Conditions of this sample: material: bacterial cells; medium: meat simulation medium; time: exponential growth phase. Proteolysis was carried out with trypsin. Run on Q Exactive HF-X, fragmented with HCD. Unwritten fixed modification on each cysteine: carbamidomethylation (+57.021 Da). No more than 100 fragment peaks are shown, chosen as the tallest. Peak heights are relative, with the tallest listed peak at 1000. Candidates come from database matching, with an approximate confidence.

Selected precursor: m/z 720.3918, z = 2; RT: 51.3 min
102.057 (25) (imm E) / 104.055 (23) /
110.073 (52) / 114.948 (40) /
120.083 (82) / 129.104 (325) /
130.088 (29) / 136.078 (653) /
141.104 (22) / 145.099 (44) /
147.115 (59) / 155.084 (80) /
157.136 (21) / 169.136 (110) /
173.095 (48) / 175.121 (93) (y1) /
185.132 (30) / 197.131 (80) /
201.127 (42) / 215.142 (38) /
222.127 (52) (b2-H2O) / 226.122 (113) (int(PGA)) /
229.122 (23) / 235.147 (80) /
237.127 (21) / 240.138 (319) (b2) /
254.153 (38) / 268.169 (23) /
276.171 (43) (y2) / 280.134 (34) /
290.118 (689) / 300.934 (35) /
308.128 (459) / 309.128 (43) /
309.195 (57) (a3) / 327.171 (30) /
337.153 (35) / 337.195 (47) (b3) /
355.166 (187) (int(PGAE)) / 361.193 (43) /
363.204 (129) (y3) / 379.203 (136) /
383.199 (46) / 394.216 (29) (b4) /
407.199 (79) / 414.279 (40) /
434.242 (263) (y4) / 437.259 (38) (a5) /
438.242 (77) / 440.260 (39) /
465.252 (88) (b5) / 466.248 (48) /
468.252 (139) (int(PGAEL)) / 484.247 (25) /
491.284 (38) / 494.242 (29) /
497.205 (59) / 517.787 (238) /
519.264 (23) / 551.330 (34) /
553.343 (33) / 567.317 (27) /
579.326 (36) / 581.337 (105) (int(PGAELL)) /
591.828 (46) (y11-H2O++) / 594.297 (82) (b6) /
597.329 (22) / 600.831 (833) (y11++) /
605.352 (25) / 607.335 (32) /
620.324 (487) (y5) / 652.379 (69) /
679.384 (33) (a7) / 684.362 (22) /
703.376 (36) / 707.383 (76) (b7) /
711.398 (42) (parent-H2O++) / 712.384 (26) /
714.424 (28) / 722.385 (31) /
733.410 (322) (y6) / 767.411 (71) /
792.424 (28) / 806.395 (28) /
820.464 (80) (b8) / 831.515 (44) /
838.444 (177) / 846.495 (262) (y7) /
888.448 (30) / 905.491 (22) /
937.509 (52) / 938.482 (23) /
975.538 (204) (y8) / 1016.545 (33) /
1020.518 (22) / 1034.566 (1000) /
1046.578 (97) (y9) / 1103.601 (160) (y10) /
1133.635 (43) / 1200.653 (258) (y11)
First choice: [Gln->pyro-Glu]-QKPGAELLWASTR
Confidence in the match: 0.90
Other contenders: n/a
Elemental formula: C65H102N18O19
Explained intensity: 43%
Bonds covered: 11 of 12
Precursor neutral mass: 1438.769 Da
Order not shown by the fragments: Q1-K2
Further peaks fit a co-eluting peptide: GSYVPVADTISGFK, charge 2, m/z 720.88; its peaks: 147.115 y1, 308.128 b3, 407.199 b4, 438.242 y4, 551.330 y5, 652.379 y6, 838.444 y8, 937.509 y9, 1034.566 y10, 1133.635 y11